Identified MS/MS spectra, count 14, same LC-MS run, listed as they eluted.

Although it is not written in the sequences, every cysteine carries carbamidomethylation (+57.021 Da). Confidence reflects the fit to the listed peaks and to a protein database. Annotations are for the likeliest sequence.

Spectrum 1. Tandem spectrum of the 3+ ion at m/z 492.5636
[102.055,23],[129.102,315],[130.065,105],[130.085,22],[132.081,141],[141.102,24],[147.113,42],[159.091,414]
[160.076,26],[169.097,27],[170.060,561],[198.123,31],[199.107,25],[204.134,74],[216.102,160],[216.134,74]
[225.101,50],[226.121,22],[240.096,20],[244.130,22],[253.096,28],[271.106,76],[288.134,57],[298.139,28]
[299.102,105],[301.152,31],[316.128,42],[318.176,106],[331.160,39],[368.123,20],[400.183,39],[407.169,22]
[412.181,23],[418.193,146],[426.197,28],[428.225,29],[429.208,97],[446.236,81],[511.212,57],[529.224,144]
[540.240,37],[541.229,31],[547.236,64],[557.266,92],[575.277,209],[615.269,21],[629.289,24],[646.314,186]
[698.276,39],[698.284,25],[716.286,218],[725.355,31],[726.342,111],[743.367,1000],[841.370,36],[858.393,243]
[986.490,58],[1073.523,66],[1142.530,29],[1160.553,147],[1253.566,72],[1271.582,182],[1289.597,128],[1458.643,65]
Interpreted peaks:
* 743.37 = y7
* 159.09 = immonium W
* 129.10 = y1-H2O
* 858.39 = y8
* 716.29 = b6-NH3
* 575.28 = y5
* 646.31 = y6
* 1271.58 = y12-H2O
* 1160.55 = y11
* 418.19 = int SSKD
* 1289.60 = y12
* 726.34 = y7-NH3
* 318.18 = y3
* 429.21 = y4-NH3
* 557.27 = y5-H2O
* 446.24 = y4
* 204.13 = y2
* 216.13 = int SK
* 1073.52 = y10
* 986.49 = y9
* 288.13 = a2
* 316.13 = b2
* 147.11 = y1
* 331.16 = int SKD
* 540.24 = int PAEQN
* 841.37 = y8-NH3
* 198.12 = int SK-H2O
* 301.15 = y3-NH3
* 725.36 = y7-H2O
* 428.23 = y4-H2O
* 298.14 = int PAE
* 426.20 = int PAEQ
* 169.10 = int PA
* 141.10 = int PA-CO
* 629.29 = y6-NH3
* 102.06 = immonium E
* 130.09 = y1-NH3
* 244.13 = int KD
Candidate: WESSKDPAEQNGK - almost certain, 99%
Intensity explained: 70%

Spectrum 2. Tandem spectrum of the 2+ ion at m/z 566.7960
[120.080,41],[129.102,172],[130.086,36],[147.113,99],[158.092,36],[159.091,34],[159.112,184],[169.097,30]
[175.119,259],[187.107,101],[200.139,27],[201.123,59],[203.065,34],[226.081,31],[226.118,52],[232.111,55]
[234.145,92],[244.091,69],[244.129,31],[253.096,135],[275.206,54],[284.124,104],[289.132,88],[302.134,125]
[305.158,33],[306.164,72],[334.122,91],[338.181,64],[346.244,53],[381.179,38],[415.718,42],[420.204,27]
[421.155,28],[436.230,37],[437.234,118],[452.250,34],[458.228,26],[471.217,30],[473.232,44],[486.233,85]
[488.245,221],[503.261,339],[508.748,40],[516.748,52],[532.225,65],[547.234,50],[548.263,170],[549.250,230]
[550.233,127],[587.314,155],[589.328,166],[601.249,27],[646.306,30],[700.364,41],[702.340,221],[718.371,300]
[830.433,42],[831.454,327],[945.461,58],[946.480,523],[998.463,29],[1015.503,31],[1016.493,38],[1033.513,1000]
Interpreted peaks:
* 1033.51 = y9
* 946.48 = y8
* 831.45 = y7
* 718.37 = y6
* 159.11 = a2
* 129.10 = y1-H2O
* 589.33 = y5
* 302.13 = b3
* 284.12 = b3-H2O
* 187.11 = b2
* 147.11 = y1
* 244.09 = int EN
* 275.21 = y2
* 346.24 = y3
* 700.36 = y6-H2O
* 508.75 = y9-NH3 2+
* 1016.49 = y9-NH3
* 130.09 = y1-NH3
* 203.07 = int SD
* 226.08 = int EN-H2O
* 1015.50 = y9-H2O
* 169.10 = b2-H2O
* 200.14 = int AK
Candidate: VSDLENEAKK - almost certain, 99%
Intensity explained: 51%

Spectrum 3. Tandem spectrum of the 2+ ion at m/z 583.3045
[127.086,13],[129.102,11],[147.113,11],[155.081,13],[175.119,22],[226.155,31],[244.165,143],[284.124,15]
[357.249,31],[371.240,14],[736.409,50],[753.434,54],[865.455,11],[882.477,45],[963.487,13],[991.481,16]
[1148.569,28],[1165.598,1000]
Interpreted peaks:
* 1165.60 = precursor
* 753.43 = y6
* 736.41 = y6-NH3
* 882.48 = y7
* 175.12 = y1
* 991.48 = b9
* 284.12 = b3
* 371.24 = y3
* 127.09 = a2
* 963.49 = a9
* 155.08 = b2
* 865.46 = y7-NH3
Candidate: GPEEPERPVR - almost certain, 99%
Intensity explained: 83%

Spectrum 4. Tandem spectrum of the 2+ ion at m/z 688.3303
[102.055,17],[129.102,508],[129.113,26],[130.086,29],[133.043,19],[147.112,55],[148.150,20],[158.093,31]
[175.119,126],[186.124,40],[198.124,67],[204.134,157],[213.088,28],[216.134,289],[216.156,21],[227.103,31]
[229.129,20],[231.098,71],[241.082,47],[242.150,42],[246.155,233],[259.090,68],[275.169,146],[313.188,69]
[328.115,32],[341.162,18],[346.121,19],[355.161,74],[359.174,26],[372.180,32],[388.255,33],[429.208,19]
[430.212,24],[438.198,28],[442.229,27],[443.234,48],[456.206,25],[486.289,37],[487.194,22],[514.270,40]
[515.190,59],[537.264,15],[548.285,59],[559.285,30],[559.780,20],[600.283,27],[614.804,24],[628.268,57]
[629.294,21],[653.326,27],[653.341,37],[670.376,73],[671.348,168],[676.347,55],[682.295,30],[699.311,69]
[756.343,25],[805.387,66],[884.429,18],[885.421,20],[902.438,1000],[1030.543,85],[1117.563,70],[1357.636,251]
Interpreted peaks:
* 902.44 = y8
* 129.10 = y1-H2O
* 216.13 = int SK
* 204.13 = y2
* 275.17 = y3
* 1030.54 = y9
* 355.16 = int PEQ
* 231.10 = a2
* 1117.56 = y10
* 313.19 = int SKP
* 699.31 = int PEQCLA
* 259.09 = b2
* 198.12 = int SK-H2O
* 805.39 = y7
* 515.19 = int PEQC
* 548.29 = y5
* 147.11 = y1
* 676.35 = y6
* 241.08 = b2-H2O
* 242.15 = int LAG
* 186.12 = y2-H2O
* 388.26 = y4
* 328.12 = b3-H2O
* 227.10 = int PE
* 559.29 = y10 2+
* 682.30 = b6-H2O
* 130.09 = y1-NH3
* 442.23 = int ESKP
* 456.21 = b4-H2O
* 614.80 = y11-H2O 2+
* 885.42 = y8-NH3
* 133.04 = immonium C(cam)
* 346.12 = b3
* 884.43 = y8-H2O
* 102.06 = a1
Candidate: EESKPEQCLAGK - almost certain, 99%
Intensity explained: 69%

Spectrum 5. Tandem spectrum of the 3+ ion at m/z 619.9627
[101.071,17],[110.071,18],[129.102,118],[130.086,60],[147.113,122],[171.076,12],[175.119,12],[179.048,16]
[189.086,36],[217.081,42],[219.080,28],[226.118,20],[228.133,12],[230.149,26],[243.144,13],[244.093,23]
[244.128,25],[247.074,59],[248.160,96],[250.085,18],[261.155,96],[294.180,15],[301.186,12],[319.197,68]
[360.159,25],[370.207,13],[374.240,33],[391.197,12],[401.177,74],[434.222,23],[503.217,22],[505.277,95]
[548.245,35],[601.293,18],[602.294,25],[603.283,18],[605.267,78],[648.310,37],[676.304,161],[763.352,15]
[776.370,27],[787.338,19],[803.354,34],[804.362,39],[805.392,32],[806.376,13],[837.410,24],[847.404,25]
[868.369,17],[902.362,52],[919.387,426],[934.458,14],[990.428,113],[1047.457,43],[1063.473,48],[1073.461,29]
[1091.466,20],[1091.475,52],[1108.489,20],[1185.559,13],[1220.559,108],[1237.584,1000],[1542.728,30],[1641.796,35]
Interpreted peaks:
* 147.11 = y1
* 129.10 = y1-H2O
* 130.09 = y1-NH3
* 217.08 = b2
* 189.09 = a2
* 1641.80 = y13
* 1542.73 = y12
* 110.07 = immonium H
* 763.35 = y12-NH3 2+
* 934.46 = y7
* 1185.56 = y9
Candidate: SEVNDKNHEMEEIRK - highly likely, 90%
Intensity explained: 13%

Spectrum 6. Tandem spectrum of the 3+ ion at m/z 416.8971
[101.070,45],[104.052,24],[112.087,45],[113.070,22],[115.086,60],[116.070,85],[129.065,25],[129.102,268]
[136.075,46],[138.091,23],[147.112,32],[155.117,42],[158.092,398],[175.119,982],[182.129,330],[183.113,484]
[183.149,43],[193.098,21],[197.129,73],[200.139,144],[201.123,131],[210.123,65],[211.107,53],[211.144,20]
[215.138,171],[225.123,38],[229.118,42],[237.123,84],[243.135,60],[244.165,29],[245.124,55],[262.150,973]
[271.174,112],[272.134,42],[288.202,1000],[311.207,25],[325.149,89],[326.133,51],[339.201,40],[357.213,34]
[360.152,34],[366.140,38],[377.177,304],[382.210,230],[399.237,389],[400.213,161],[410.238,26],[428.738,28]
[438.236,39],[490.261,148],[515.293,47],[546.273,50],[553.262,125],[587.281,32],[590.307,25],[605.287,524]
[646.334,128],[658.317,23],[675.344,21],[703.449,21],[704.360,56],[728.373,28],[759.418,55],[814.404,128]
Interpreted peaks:
* 129.10 = y1-H2O
* 490.26 = b4
* 646.33 = y5
* 237.12 = a2
* 759.42 = y6
* 515.29 = y4
* 136.08 = immonium Y
* 112.09 = immonium R-NH3
* 147.11 = y1
* 244.17 = y2
* 428.74 = y7 2+
* 104.05 = immonium M
Candidate: TYKPLMDRPK - highly likely, 90%
Intensity explained: 10%

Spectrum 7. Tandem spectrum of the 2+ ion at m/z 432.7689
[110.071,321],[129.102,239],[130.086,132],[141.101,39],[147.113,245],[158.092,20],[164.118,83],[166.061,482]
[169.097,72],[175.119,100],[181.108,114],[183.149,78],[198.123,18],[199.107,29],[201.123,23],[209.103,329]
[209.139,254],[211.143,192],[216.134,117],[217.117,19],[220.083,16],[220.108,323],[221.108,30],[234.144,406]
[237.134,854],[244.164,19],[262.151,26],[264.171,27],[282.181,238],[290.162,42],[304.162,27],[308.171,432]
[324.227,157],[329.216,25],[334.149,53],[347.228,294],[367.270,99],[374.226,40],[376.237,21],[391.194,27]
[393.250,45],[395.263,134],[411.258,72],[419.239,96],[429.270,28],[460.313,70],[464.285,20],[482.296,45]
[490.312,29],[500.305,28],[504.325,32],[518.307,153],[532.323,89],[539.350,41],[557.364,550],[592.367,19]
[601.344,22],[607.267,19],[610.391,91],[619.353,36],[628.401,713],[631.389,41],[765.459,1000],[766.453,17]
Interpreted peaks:
* 765.46 = y7
* 237.13 = b2
* 628.40 = y6
* 557.36 = y5
* 308.17 = b3
* 234.14 = y2
* 209.10 = int HA
* 110.07 = immonium H
* 347.23 = y3
* 209.14 = a2
* 147.11 = y1
* 129.10 = y1-H2O
* 282.18 = int APL
* 211.14 = int PL
* 324.23 = int PLL
* 518.31 = b5
* 395.26 = int APLL
* 130.09 = y1-NH3
* 216.13 = y2-H2O
* 181.11 = int HA-CO
* 419.24 = int HAPL
* 610.39 = y6-H2O
* 183.15 = int PL-CO
* 411.26 = int PLLS
* 169.10 = int AP
* 460.31 = y4
* 290.16 = b3-H2O
* 539.35 = y5-H2O
* 631.39 = b6
* 374.23 = y7-H2O 2+
* 141.10 = int AP-CO
* 490.31 = a5
* 329.22 = y3-H2O
* 201.12 = int LS
* 217.12 = y2-NH3
Candidate: VHAPLLSK - almost certain, 99%
Intensity explained: 81%

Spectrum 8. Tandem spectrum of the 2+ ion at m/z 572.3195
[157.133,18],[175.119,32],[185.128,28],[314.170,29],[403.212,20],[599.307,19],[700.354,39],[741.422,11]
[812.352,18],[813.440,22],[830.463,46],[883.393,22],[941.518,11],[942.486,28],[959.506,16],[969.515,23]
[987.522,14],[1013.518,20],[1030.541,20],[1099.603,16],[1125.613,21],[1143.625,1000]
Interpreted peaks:
* 1143.63 = precursor
* 830.46 = y7
* 700.35 = y6-NH3
* 175.12 = y1
* 314.17 = b3
* 942.49 = y8-NH3
* 185.13 = b2
* 969.52 = b9
* 813.44 = y7-NH3
* 1030.54 = y9
* 403.21 = y3
* 1013.52 = y9-NH3
* 599.31 = y5-NH3
* 157.13 = a2
* 959.51 = y8
* 741.42 = b7
* 941.52 = a9
Candidate: LAELTGRPMR - almost certain, 99%
Intensity explained: 94%

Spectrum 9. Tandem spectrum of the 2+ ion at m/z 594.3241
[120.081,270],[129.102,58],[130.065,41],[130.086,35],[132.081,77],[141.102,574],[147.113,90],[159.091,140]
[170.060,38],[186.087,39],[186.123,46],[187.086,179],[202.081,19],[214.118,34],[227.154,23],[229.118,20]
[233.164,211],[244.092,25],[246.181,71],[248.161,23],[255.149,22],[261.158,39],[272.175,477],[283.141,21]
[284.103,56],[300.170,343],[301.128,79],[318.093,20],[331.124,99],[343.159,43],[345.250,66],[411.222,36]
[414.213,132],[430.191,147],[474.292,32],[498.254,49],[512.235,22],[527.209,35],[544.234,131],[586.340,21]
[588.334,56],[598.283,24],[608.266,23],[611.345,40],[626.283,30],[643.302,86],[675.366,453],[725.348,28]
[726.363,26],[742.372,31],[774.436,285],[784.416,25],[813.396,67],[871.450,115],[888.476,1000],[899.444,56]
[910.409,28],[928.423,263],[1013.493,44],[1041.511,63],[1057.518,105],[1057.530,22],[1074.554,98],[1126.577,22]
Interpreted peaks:
* 888.48 = y8
* 272.18 = a2
* 675.37 = y6
* 300.17 = b2
* 774.44 = y7
* 430.19 = int VSNE
* 159.09 = immonium W
* 414.21 = b3
* 871.45 = y8-NH3
* 331.12 = int SNE
* 1074.55 = y9
* 147.11 = y1
* 301.13 = int WN
* 246.18 = y2
* 345.25 = y3
* 129.10 = y1-H2O
* 588.33 = y5
* 186.12 = int NV-CO
* 343.16 = int NEV
* 130.09 = y1-NH3
* 214.12 = int NV
* 474.29 = y4
* 244.09 = int NE
* 1057.53 = y9-NH3
* 229.12 = int EV
* 202.08 = int SN
Candidate: LWNVSNEVVK - almost certain, 99%
Intensity explained: 58%

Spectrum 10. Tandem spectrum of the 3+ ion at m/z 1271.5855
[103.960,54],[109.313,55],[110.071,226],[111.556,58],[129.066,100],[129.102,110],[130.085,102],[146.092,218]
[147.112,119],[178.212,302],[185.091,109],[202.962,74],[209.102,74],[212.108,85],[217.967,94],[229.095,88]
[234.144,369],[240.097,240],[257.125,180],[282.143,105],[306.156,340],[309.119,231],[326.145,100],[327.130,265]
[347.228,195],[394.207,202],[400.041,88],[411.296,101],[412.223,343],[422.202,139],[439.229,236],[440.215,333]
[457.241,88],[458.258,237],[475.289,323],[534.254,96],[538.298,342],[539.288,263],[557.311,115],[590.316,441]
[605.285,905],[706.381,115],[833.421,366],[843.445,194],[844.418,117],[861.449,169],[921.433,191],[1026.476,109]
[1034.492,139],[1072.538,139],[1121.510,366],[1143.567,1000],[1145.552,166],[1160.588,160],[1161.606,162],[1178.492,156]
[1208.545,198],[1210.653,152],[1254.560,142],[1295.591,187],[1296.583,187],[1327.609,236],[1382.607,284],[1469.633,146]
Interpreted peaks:
* 1143.57 = b11-NH3
* 605.29 = int PAHPMA
* 590.32 = y5
* 234.14 = y2
* 833.42 = y7
* 1121.51 = y10
* 538.30 = b5-H2O
* 306.16 = int PAH
* 440.22 = b4-NH3
* 475.29 = y4
* 1382.61 = y13
* 327.13 = b3-NH3
* 539.29 = b5-NH3
* 240.10 = b2-NH3
* 458.26 = y4-NH3
* 439.23 = b4-H2O
* 110.07 = immonium H
* 1208.55 = y11
* 347.23 = y3
* 843.45 = b8-H2O
* 1295.59 = y12
* 257.13 = b2
* 861.45 = b8
* 1160.59 = b11
* 1469.63 = y14
* 1034.49 = y9
* 1072.54 = b10-NH3
* 147.11 = y1
* 844.42 = b8-NH3
* 706.38 = b7-H2O
* 129.10 = y1-H2O
* 185.09 = int PS
* 282.14 = int PPS
* 130.09 = y1-NH3
* 326.15 = b3-H2O
* 229.10 = int NN
* 457.24 = b4
* 209.10 = int AH
Candidate: QQSLVPAHPMAPPSPSTTSSNNNSSSSSNSGWDQLSK - highly likely, 90%
Intensity explained: 71%

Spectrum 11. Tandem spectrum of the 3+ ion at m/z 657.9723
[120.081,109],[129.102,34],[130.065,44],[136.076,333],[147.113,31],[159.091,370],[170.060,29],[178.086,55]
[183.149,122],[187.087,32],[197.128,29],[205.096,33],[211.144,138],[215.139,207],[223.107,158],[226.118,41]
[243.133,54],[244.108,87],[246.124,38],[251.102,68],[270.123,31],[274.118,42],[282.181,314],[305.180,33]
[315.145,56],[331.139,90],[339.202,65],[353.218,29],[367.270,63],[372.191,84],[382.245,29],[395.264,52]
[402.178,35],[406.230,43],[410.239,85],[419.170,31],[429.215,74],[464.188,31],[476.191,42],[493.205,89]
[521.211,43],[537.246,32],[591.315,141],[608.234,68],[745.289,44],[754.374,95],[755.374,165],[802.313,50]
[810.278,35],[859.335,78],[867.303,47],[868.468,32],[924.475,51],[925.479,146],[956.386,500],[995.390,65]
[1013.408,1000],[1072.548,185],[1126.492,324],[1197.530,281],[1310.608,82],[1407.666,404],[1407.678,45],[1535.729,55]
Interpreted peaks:
* 1013.41 = y10
* 956.39 = y9
* 1407.67 = y14
* 159.09 = immonium W
* 136.08 = immonium Y
* 1126.49 = y11
* 282.18 = int APL
* 1197.53 = y12
* 223.11 = a2
* 211.14 = int PL
* 183.15 = int PL-CO
* 331.14 = int SWG
* 493.21 = y4
* 244.11 = int WG
* 1310.61 = y13
* 859.34 = y8
* 608.23 = y5
* 251.10 = b2
* 995.39 = y10-H2O
* 339.20 = int GAPL
* 315.15 = int WGA
* 1535.73 = y16
* 395.26 = int PLAI
* 802.31 = y7
* 745.29 = y6
* 274.12 = int SW
* 476.19 = b4-H2O
* 226.12 = int GAP
* 246.12 = int SW-CO
* 402.18 = int SWGA
* 129.10 = y1-H2O
* 147.11 = y1
* 464.19 = int PGGHD
* 419.17 = b3-H2O
* 353.22 = int APLA
Candidate: YSWGAPLAIGPGGHDACDK - almost certain, 99%
Intensity explained: 72%

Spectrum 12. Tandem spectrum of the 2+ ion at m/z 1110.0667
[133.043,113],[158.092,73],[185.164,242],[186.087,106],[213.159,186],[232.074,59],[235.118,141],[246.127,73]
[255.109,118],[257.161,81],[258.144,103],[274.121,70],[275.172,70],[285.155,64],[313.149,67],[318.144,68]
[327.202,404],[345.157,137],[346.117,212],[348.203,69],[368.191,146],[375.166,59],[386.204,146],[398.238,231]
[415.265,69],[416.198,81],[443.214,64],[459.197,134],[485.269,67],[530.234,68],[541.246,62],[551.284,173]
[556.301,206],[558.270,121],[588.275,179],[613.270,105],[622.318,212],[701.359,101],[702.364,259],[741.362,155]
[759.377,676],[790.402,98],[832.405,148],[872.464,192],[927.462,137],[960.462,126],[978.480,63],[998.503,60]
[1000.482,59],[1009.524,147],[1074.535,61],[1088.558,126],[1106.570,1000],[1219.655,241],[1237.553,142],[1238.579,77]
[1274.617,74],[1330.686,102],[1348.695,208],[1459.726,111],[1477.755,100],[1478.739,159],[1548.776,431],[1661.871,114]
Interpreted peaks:
* 1106.57 = y9
* 759.38 = y6
* 1548.78 = y13
* 327.20 = b3
* 185.16 = a2
* 1219.66 = y10
* 398.24 = b4
* 346.12 = int NAC
* 622.32 = y5
* 1348.70 = y11
* 556.30 = int PHIHA
* 872.46 = y7
* 213.16 = b2
* 551.28 = y4
* 741.36 = y6-H2O
* 1009.52 = y8
* 386.20 = y3-H2O
* 235.12 = int PH
* 345.16 = int ACL
* 1088.56 = y9-H2O
* 558.27 = b5
* 1661.87 = y14
* 133.04 = immonium C(cam)
* 1459.73 = y12-H2O
* 186.09 = int NA
* 258.14 = y2-NH3
* 1330.69 = y11-H2O
* 1477.76 = y12
* 790.40 = b14-H2O 2+
* 257.16 = y2-H2O
* 416.20 = int ACLA
* 158.09 = int NA-CO
* 246.13 = int CL-CO
* 275.17 = y2
* 274.12 = int CL
* 348.20 = int LPH
* 443.21 = int LAEE
* 285.16 = int VNA
* 541.25 = b5-NH3
* 232.07 = int AC
* 1000.48 = b9
Candidate: LVNACLAEELPHIHAFEQK - almost certain, 99%
Intensity explained: 74%

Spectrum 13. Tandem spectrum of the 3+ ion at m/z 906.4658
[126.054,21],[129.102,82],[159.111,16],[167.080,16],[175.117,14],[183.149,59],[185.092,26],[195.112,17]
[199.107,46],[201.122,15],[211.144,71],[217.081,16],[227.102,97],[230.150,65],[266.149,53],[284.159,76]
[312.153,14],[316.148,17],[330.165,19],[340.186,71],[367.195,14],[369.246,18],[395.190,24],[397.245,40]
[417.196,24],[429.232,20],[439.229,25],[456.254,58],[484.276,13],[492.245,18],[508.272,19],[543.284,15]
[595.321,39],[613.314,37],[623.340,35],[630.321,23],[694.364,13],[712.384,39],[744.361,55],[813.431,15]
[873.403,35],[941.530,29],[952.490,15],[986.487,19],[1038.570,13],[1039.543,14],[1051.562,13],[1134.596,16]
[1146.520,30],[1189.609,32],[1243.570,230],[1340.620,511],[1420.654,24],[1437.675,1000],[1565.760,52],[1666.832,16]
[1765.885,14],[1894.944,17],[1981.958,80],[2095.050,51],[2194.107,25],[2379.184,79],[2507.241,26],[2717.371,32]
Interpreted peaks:
* 1437.68 = y13
* 1340.62 = y12
* 1243.57 = y11
* 227.10 = int PE
* 1981.96 = y18
* 284.16 = int PSV
* 211.14 = b2
* 340.19 = b3
* 230.15 = int TK
* 183.15 = a2
* 456.25 = y4
* 744.36 = y7
* 266.15 = int PSV-H2O
* 1565.76 = y14
* 2095.05 = y19
* 199.11 = int PE-CO
* 397.25 = int PSVL
* 613.31 = int PSVLSE
* 873.40 = y8
* 623.34 = b6
* 2717.37 = precursor
* 1189.61 = y22 2+
* 1146.52 = y10
* 2507.24 = y23
* 185.09 = int PS
* 439.23 = y4-NH3
* 2194.11 = y20
* 1420.65 = y13-NH3
* 417.20 = int SEVT
* 630.32 = y6
* 429.23 = int VLSE
* 330.17 = int LSE
* 986.49 = y9
* 1894.94 = y17
* 316.15 = int SEV
* 195.11 = int PP
* 1666.83 = y15
* 217.08 = int SE
* 167.08 = int PS-H2O
* 1134.60 = b11-H2O
* 952.49 = b9
* 543.28 = y5
* 201.12 = int LS
* 1765.89 = y16
* 312.15 = int LSE-H2O
* 175.12 = y1
* 1051.56 = b10
* 484.28 = int PSVLS
Candidate: LPEPSVLSEVTKPPPCLENSSPPSR - almost certain, 99%
Intensity explained: 88%

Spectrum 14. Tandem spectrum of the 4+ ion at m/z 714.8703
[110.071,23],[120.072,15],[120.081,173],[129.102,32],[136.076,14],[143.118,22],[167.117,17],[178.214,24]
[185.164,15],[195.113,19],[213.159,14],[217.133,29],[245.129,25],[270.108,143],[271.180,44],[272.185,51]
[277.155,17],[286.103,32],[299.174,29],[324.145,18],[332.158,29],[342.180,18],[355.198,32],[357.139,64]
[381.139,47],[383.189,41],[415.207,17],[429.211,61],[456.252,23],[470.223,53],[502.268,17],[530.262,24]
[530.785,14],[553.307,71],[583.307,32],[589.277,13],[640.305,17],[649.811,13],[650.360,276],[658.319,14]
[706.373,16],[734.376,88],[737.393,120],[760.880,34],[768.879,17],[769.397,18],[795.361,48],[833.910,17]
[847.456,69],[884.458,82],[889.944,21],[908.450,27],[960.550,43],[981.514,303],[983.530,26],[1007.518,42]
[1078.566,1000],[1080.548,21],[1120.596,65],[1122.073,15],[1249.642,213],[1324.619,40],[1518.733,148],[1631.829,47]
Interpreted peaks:
* 1078.57 = y10
* 981.51 = y9
* 650.36 = y6
* 1249.64 = b11
* 120.08 = immonium F
* 1518.73 = b14
* 270.11 = int PGD
* 737.39 = y7
* 884.46 = y8
* 553.31 = y5
* 1120.60 = b10
* 429.21 = int PPFS
* 795.36 = b7
* 1631.83 = b15
* 1007.52 = b9
* 383.19 = int PGDL
* 217.13 = int FP-CO
* 332.16 = int PFS
* 908.45 = b8
* 245.13 = int FP
* 530.26 = int PGDLF
* 110.07 = immonium H
* 456.25 = y4
* 143.12 = a2
* 889.94 = b16 2+
* 195.11 = int PP
* 342.18 = y3-NH3
* 167.12 = int PP-CO
* 277.16 = y5 2+
* 185.16 = int IV-CO
* 213.16 = int IV
* 530.79 = y10-H2O 2+
Candidate: GIKDDEHIVLEPGDLFPPFSPPPSPR - almost certain, 99%
Intensity explained: 76%

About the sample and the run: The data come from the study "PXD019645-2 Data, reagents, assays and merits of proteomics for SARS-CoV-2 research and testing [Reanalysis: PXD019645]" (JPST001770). Proteins were cut into peptides with trypsin. MS/MS acquired on Orbitrap Fusion Lumos.